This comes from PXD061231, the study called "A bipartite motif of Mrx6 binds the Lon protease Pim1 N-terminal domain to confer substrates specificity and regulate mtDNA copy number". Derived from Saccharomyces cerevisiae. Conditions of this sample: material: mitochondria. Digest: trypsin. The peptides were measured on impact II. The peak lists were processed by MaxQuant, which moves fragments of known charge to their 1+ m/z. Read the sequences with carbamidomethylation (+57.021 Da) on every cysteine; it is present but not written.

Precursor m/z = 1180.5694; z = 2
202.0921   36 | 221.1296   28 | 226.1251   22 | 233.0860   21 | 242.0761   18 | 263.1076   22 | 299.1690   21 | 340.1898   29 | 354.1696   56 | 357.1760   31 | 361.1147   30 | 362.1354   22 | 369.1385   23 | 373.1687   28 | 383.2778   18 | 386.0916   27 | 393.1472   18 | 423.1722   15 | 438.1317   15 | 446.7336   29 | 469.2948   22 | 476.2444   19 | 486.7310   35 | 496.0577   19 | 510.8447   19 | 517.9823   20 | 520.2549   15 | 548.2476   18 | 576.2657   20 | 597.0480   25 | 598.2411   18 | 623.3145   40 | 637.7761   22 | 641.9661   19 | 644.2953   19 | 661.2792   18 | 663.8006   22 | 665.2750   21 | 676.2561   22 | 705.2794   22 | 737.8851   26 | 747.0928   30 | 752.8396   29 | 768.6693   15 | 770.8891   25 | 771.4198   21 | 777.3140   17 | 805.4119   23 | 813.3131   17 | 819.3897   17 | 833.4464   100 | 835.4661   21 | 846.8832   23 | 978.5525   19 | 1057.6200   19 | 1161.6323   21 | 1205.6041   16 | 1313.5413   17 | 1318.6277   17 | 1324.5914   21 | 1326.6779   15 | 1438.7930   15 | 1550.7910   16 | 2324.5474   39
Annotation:
623.3145	y5
833.4464	y7 +PL
1161.6323	y10 +SQL
665.2750	b6
242.0761	b3-H2O
What it could be:
- GSDEYIEELYSQLPLTSYPR [60%]
- something unlisted [40%]
Precursor neutral mass: 2359.124 Da